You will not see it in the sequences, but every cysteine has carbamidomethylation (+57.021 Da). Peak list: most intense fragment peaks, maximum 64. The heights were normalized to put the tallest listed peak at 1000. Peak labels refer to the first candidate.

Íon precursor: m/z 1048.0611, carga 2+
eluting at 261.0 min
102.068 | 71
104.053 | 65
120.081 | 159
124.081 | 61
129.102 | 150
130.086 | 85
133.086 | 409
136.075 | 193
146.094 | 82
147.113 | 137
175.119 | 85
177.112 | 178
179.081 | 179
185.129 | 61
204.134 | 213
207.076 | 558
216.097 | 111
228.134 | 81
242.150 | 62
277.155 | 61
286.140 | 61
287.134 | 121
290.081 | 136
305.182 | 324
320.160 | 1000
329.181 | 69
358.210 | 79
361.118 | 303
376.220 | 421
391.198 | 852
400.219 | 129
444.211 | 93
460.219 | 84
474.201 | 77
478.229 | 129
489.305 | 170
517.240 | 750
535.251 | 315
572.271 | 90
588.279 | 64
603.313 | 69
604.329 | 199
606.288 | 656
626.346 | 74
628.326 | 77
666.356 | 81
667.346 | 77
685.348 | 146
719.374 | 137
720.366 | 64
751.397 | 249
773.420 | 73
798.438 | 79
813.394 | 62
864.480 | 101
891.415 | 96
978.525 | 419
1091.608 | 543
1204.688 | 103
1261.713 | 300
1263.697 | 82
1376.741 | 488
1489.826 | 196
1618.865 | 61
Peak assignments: 147.113 [y1 +K] | 204.134 [y2 +G] | 305.182 [y3 +T] | 376.220 [y4 +A] | 489.305 [y5 +I] | 604.329 [y6 +D] | 751.397 [y7 +F] | 864.480 [y8 +I] | 978.525 [y9 +N] | 1091.608 [y10 +I] | 1204.688 [y11 +I] | 1261.713 [y12 +G] | 1376.741 [y13 +D] | 1489.826 [y14 +I] | 207.076 [b1 +[Carbamyl]-Y] | 320.160 [b2 +L] | 391.198 [b3 +A] | 478.229 [b4 +S] | 535.251 [b5 +G] | 606.288 [b6 +A] | 719.374 [b7 +I] | 891.415 [b9 +DG] | 129.102 [y1-18] | 130.086 [y1-17] | 358.210 [y4-18] | 460.219 [b4-18] | 517.240 [b5-18] | 588.279 [b6-18] | 179.081 [a1] | 185.129 [int(LA)] | 216.097 [int(ASG)] | 228.134 [int(IN)] | 242.150 [int(GAI)] | 286.140 [int(IDG)] | 287.134 [int(ASGA)] | 329.181 [int(LASG)] | 120.081 [imm F] | 136.075 [imm Y]
Candidates:
1) [Carbamyl]-YLASGAIDGIINIFDIATGK, 99%
Precursor mass error: +3.8 ppm
Matched intensity: 78%
Bonds covered: 19 of 19
Protein: Superkiller complex protein 8 (SKIC8, Q9GZS3)
Protein positions: 162-181
Organism: Homo sapiens
Observed mass: 2094.108 Da

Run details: The sample was prepared from Homo sapiens. Recorded for this sample: material: cell line; strain: SNU119. Proteins were subjected to digestion with trypsin. Tandem mass spectra were obtained by HCD.